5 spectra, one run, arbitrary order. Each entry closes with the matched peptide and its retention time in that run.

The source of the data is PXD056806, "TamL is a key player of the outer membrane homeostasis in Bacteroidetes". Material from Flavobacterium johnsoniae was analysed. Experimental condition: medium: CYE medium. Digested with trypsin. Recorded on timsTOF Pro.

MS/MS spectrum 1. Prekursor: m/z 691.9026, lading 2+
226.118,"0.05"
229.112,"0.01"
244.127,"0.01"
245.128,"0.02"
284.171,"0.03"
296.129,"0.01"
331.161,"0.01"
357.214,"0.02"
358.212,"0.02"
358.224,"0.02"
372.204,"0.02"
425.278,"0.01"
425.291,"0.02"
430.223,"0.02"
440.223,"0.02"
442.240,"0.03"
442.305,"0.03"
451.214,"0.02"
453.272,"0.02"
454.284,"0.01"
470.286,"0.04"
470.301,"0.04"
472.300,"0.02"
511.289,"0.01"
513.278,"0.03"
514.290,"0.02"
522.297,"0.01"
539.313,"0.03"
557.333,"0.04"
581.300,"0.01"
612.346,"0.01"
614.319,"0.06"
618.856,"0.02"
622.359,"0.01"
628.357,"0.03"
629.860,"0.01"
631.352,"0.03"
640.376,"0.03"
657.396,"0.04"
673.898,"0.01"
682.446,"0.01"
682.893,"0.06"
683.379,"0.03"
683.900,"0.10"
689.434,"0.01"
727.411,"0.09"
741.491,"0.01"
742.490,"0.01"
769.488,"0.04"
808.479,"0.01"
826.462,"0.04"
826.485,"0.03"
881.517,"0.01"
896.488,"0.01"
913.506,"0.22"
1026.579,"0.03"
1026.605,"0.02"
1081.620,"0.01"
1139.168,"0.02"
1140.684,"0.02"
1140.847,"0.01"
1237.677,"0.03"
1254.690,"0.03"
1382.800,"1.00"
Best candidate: KDLLSVLTAASHK
Estimated confidence: very strong
Matched peaks:
  226.118 b2-H2O
  244.127 b2
  284.171 y2
  331.161 TAAS internal
  357.214 b3
  442.240 y4
  442.305 a4
  453.272 b4-NH3
  470.301 b4
  513.278 y5
  539.313 b5-H2O
  557.333 b5
  614.319 y6
  618.856 b12++
  682.893 precursor-H2O++
  683.379 precursor-NH3++
  727.411 y7
  741.491 a7
  769.488 b7
  808.479 y8-H2O
  826.485 y8
  896.488 y9-NH3
  913.506 y9
  1026.605 y10
  1081.620 b11-H2O
  1237.677 y12-NH3
  1254.690 y12
  1382.800 precursor
Retention time: 60.9 min

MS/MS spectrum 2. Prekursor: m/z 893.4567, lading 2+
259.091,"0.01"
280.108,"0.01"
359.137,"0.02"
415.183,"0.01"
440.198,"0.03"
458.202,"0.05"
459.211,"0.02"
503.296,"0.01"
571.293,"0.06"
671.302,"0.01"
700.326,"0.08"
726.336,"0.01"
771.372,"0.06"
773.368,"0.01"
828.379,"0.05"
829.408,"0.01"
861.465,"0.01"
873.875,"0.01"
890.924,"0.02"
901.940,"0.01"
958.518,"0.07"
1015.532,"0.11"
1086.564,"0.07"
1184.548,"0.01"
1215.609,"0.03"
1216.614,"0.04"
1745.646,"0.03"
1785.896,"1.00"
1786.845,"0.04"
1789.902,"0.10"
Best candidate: PC(cam)TVIEAGPC(cam)VVTQVR
Estimated confidence: very strong
Matched peaks:
  359.137 b3
  440.198 b4-H2O
  458.202 b4
  503.296 y4
  571.293 b5
  700.326 b6
  771.372 b7
  828.379 b8
  861.465 y7
  958.518 y8
  1015.532 y9
  1086.564 y10
  1184.548 b11
  1215.609 y11
  1216.614 y11 isotope
  1785.896 precursor
Retention time: 68.7 min

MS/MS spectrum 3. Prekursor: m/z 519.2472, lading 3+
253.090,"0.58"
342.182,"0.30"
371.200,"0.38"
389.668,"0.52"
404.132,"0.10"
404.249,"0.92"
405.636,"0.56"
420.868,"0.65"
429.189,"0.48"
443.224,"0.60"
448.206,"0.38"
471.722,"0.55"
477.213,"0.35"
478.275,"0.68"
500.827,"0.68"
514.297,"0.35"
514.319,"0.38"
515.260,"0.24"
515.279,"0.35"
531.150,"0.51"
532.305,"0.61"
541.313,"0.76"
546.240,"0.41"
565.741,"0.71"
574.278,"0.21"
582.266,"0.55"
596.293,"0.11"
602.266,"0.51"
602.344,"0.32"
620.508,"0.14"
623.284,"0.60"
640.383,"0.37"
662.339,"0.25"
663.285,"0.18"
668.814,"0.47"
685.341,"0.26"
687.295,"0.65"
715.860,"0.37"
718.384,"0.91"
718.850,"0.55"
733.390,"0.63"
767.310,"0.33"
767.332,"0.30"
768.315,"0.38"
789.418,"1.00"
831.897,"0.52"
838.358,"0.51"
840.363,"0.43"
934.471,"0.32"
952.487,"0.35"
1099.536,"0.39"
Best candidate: TSMHFYAWQSGLK
Estimated confidence: very strong
Matched peaks:
  404.249 y4
  514.297 y5-H2O
  515.279 y5-NH3
  532.305 y5
  718.384 y6
  718.850 y12-H2O++
  767.310 b6
  789.418 y7
  838.358 b7
  934.471 y8-H2O
  952.487 y8
  1099.536 y9
Retention time: 57.2 min

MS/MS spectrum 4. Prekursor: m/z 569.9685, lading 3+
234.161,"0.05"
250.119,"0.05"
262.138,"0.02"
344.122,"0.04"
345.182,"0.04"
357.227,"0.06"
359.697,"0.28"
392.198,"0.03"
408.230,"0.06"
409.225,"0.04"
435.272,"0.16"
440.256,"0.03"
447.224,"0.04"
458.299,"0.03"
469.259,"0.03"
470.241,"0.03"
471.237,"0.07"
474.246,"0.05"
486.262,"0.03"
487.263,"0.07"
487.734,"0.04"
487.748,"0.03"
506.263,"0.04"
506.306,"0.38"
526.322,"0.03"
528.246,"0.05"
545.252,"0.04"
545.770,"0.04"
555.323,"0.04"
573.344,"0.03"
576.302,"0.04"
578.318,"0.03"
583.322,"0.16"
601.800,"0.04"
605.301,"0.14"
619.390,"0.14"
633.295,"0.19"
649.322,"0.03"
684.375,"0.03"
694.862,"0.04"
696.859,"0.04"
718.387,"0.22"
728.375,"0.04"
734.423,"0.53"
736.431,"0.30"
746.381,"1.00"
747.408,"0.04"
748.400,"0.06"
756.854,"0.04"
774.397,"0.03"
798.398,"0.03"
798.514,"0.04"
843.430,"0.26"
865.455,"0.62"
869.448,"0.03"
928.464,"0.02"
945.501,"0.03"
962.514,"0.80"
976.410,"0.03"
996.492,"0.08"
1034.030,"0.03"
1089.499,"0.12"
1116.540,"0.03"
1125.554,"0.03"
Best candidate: LSREPYPMDLAFLR
Estimated confidence: very strong
Matched peaks:
  357.227 b3
  435.272 y3
  447.224 DLAF internal
  486.262 b4
  487.748 b8++
  506.306 y4
  528.246 PMDLA internal
  545.252 b9++
  555.323 a5
  583.322 b5
  601.800 b10++
  619.390 y5
  718.387 a6
  728.375 b6-H2O
  734.423 y6
  746.381 b6
  843.430 b7
  865.455 y7
  945.501 y8-NH3
  962.514 y8
  1089.499 b9
  1125.554 y9
Retention time: 73.2 min

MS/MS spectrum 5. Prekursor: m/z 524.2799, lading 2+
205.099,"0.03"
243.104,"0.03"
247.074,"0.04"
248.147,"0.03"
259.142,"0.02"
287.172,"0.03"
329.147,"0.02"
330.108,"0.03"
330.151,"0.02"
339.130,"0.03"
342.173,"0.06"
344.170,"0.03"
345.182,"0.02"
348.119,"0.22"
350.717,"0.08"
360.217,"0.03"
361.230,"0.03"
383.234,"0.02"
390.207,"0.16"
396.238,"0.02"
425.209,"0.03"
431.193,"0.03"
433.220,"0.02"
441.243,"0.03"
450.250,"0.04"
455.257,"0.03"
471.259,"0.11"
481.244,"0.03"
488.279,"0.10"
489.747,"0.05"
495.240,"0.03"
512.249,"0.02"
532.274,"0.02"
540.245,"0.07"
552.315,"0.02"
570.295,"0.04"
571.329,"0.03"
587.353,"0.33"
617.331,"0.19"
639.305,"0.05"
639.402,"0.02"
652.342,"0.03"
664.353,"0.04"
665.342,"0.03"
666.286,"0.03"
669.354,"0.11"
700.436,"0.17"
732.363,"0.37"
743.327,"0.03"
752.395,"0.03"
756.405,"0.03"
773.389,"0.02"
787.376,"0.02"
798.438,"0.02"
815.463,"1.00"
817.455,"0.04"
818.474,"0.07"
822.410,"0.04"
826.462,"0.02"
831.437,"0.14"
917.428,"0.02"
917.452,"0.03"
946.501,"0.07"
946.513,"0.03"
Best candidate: TMDIVQNVK
Estimated confidence: very strong
Matched peaks:
  205.099 a2
  247.074 MD internal
  330.108 b3-H2O
  348.119 b3
  350.717 y6++
  441.243 VQNV internal
  471.259 y4-NH3
  488.279 y4
  587.353 y5
  700.436 y6
  798.438 y7-NH3
  815.463 y7
  946.501 y8
Retention time: 36.3 min